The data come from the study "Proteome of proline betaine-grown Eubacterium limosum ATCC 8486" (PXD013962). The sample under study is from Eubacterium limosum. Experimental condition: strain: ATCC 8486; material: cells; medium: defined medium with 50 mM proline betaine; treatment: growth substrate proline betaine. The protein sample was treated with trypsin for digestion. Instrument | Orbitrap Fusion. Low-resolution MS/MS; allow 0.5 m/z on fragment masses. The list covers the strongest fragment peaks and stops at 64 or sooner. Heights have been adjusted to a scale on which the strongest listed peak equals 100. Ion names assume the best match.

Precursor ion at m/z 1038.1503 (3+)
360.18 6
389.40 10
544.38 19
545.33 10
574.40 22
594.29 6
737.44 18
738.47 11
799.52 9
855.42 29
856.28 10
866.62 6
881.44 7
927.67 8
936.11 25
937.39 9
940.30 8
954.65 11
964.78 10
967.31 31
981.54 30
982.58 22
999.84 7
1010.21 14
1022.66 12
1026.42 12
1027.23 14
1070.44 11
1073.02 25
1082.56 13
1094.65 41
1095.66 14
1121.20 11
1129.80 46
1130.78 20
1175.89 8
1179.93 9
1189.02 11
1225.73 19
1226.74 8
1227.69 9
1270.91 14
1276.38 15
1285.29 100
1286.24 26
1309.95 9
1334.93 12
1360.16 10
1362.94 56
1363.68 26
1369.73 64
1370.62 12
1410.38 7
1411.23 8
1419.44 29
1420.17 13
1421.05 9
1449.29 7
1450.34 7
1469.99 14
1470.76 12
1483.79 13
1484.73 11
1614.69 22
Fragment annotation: [(389.40, "y3"), (544.38, "b5"), (574.40, "y5"), (737.44, "y6"), (738.47, "y6 iso1"), (855.42, "b8"), (856.28, "b8 iso1"), (866.62, "y7"), (936.11, "y15 2+"), (964.78, "y16 2+"), (981.54, "y8"), (982.58, "y8 iso1"), (1010.21, "b18 2+"), (1070.44, "b10"), (1094.65, "y9"), (1095.66, "y9 iso1"), (1129.80, "y19 2+"), (1189.02, "b21 2+"), (1225.73, "y10"), (1226.74, "y10 iso1"), (1227.69, "y21-H2O 2+"), (1276.38, "y22-H2O 2+"), (1285.29, "y22 2+"), (1360.16, "y24-H2O 2+"), (1362.94, "b24 2+"), (1410.38, "b25-H2O 2+"), (1419.44, "b25 2+"), (1469.99, "b26 2+"), (1483.79, "b14"), (1484.73, "b14 iso1"), (1614.69, "b15")]
Ranking: {"FDIPAPDVNTN[Deamidated]GQIMSWMIDEYNAITR": 0.85, "FDIPAPDVNTNGQ[Deamidated]IMSWMIDEYNAITR": 0.05}
PTMs: deamidation on N11
Calculated monoisotopic mass: 3111.4318 Da
Precursor error: -0.9 ppm
Matched intensity: 59%
Backbone bonds with an ion: 16 of 26
Measured neutral mass: 3111.429 Da